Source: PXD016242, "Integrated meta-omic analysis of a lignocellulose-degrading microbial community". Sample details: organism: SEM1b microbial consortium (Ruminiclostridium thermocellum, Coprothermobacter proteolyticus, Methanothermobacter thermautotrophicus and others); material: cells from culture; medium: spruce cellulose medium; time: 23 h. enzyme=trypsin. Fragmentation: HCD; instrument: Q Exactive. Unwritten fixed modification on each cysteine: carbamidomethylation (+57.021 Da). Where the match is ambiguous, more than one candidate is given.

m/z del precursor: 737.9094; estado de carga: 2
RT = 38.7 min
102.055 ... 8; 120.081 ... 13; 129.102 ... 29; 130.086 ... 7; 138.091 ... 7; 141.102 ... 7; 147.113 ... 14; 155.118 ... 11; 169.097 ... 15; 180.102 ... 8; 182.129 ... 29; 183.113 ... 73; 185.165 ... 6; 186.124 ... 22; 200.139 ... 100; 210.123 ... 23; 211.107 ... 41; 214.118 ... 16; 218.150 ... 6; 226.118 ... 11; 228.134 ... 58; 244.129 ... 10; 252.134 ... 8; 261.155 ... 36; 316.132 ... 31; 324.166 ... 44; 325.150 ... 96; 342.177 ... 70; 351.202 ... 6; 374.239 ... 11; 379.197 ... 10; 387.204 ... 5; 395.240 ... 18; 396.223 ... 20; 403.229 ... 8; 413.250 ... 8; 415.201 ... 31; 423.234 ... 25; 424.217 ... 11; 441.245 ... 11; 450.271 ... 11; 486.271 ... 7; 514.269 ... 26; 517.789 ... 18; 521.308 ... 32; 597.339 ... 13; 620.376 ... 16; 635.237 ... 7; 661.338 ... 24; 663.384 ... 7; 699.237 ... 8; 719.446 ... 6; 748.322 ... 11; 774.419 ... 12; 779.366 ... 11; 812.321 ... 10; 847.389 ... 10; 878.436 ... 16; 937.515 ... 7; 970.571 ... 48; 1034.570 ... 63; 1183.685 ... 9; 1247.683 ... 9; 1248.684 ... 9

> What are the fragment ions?
147.113 (y1), 261.155 (y2), 374.239 (y3), 521.308 (y4), 620.376 (y5), 719.446 (y6), 937.515 (y8), 1034.570 (y9), 517.789 (y9 2+), 1247.683 (y11), 228.134 (b2), 342.177 (b3), 441.245 (b4), 129.102 (y1-H2O), 130.086 (y1-NH3), 244.129 (y2-NH3), 970.571 (y9-CH4SO), 1183.685 (y11-CH4SO), 210.123 (b2-H2O), 211.107 (b2-NH3), 324.166 (b3-H2O), 325.150 (b3-NH3), 423.234 (b4-H2O), 424.217 (b4-NH3), 200.139 (a2), 413.250 (a4), 141.102 (internal PA-CO), 169.097 (internal PA), 186.124 (internal VN-CO), 214.118 (internal VN), 316.132 (internal PAM(+15.99)), 415.201 (internal VPAM(+15.99)), 514.269 (internal PAM(+15.99)VV), 661.338 (internal PAM(+15.99)VVF), 120.081 (immonium F), 1248.684 (y11 isotope)

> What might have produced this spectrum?
QVNVPAM(+15.99)VVFINK
Estimated confidence: 99%
Likely also present: LGEHNIDVLEGNEQFINAAK/3 at m/z 737.71, with 218.150 (y2), 403.229 (y4), 663.384 (y6), 779.366 (b7), 878.436 (b8)